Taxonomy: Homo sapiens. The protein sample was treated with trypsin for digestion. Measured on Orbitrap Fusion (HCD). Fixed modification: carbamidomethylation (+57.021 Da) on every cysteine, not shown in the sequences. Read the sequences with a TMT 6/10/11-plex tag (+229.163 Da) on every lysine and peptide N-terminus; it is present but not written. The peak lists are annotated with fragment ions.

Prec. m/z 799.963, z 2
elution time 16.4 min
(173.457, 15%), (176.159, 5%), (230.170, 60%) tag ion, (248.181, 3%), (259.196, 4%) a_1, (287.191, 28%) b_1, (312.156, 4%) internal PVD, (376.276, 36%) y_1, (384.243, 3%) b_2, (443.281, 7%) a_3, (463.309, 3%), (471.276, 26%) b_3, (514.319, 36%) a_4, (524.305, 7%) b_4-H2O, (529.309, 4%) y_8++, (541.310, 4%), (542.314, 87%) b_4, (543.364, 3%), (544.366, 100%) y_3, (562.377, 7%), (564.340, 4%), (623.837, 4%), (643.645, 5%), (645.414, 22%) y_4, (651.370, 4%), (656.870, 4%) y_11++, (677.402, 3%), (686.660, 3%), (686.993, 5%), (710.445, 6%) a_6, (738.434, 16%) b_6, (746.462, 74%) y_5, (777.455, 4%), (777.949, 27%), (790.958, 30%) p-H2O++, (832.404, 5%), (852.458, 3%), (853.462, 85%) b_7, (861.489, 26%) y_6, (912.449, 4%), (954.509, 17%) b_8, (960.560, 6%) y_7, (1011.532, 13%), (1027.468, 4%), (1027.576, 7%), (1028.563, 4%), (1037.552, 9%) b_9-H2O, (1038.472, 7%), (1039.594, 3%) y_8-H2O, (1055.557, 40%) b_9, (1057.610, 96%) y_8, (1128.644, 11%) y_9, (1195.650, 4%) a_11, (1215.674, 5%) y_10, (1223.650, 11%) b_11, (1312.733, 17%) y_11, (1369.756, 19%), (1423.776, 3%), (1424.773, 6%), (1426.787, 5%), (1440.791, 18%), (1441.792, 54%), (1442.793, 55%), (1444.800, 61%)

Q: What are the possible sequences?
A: GPSAPVDTTPAK
ID confidence: high

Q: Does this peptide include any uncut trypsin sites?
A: No site was missed.

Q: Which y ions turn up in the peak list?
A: y1, y3, y4, y5, y6, y7, y8, y9, y10 and y11.